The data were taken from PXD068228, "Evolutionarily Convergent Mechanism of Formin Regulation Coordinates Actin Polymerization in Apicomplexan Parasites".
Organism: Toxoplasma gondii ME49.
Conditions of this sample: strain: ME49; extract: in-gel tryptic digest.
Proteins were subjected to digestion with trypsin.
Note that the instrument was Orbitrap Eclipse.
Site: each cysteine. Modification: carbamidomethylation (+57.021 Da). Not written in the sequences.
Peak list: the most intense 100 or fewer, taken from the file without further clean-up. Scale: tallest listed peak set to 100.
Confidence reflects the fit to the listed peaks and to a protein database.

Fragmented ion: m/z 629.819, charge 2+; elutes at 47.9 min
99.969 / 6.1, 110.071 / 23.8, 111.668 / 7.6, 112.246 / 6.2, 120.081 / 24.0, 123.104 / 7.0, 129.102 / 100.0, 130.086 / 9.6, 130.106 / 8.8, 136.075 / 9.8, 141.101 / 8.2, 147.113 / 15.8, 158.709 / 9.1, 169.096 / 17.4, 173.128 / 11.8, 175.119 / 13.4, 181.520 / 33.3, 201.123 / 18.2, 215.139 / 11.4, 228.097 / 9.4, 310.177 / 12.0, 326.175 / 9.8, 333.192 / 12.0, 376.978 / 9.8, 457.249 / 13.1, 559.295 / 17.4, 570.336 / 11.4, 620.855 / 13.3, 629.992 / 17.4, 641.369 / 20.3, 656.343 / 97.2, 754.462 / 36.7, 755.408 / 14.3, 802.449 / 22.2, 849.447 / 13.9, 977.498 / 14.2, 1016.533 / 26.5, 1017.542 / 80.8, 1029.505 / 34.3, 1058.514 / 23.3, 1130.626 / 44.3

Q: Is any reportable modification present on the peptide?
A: Negative.

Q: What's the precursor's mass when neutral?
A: 1257.623 Da, the result of (m/z minus 1.00728) times 2.

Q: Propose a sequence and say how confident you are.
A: ISSSEVPPEWK
Estimated confidence: high

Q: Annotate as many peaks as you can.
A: 129.102 (y1-H2O) | 130.086 (y1-NH3) | 130.106 (y1-H2O+i) | 147.113 (y1) | 173.128 (a2) | 201.123 (b2) | 333.192 (y2) | 656.343 (y5) | 755.408 (y6) | 1058.514 (y9)

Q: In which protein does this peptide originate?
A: Dynein heavy chain, cytoplasmic (TGME49_294550, S8FCG7), residues 4754 to 4764.